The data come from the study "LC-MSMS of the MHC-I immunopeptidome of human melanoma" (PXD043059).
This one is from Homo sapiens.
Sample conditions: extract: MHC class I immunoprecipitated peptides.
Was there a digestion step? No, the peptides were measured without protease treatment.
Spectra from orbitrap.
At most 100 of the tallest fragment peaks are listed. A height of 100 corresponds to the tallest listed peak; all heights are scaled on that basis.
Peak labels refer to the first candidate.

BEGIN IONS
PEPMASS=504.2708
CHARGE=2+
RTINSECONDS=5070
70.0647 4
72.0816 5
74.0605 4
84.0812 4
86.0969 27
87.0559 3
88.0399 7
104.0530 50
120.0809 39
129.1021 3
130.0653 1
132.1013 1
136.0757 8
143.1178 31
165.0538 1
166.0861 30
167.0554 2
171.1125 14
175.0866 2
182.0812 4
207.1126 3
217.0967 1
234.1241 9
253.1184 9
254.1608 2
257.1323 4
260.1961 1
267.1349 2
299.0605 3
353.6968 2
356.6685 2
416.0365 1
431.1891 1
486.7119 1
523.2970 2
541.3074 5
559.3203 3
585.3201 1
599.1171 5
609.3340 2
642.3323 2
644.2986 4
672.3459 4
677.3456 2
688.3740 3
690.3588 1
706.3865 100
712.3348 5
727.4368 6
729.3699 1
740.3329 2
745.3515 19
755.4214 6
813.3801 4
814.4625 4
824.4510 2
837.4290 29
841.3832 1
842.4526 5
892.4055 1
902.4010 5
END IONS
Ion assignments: 166.0861 [y1 +F], 253.1184 [y2 +S], 609.3340 [y5 +RSL], 706.3865 [y6 +P], 353.6968 [y6 2+], 837.4290 [y7 +M], 171.1125 [b2 +GL], 642.3323 [b6], 755.4214 [b7 +L], 842.4526 [b8 +S], 688.3740 [y6-H2O], 143.1178 [a2], 814.4625 [a8], 254.1608 [internal-PR], 541.3074 [internal-PRSLS], 70.0647 [immonium P], 86.0969 [immonium L/I], 104.0530 [immonium M], 120.0809 [immonium F]
Matches:
1) GLMPRSLSF | 0.99
Monoisotopic mass: 1006.5270 Da; Backbone bonds with an ion: 6 of 8; Protein: NHS-like protein 1 (NHSL1, Q5SYE7); Protein positions: 1488-1496; Taxon: Homo sapiens; Neutral mass: 1006.527 Da